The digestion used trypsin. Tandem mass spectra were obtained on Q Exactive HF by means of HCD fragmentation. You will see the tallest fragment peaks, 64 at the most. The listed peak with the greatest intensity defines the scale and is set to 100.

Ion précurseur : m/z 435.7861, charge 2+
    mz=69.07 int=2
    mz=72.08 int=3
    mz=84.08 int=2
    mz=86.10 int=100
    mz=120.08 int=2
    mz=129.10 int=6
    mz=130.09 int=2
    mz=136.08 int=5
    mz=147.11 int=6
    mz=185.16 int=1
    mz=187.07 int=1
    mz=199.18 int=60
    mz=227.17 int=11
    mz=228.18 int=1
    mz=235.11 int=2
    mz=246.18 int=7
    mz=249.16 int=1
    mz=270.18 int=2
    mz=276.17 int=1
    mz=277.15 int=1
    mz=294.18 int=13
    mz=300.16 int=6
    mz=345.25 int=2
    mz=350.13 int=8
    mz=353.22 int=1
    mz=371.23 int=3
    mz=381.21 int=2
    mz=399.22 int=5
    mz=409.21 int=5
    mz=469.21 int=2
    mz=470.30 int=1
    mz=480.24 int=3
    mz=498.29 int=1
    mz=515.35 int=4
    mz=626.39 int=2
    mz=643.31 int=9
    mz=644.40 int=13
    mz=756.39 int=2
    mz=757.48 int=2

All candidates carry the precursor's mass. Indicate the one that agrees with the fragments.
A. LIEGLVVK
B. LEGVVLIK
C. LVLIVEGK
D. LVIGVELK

LIEGLVVK, listed as A. The matched b and y ions number 7 for A, 5 for B, 2 for C and 2 for D.

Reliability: 0.99
Peak assignments:
imm L/I: 86.10
a(2): 199.18
y(6): 644.40
b(2): 227.17
y(2): 246.18
int. IEG: 300.16
y(1): 147.11
y(1)-H2O: 129.10
int. EGLV: 399.22
y(5): 515.35
imm V: 72.08
y(1)-NH3: 130.09
imm K-NH3: 84.08
y(3): 345.25
int. GLV: 270.18
y(6)-H2O: 626.39
y(7): 757.48
int. EG: 187.07
Likely also present: ILYADFK (2+), giving y(2) 294.18, y(3) 409.21, y(4) 480.24, y(5) 643.31, y(6) 756.39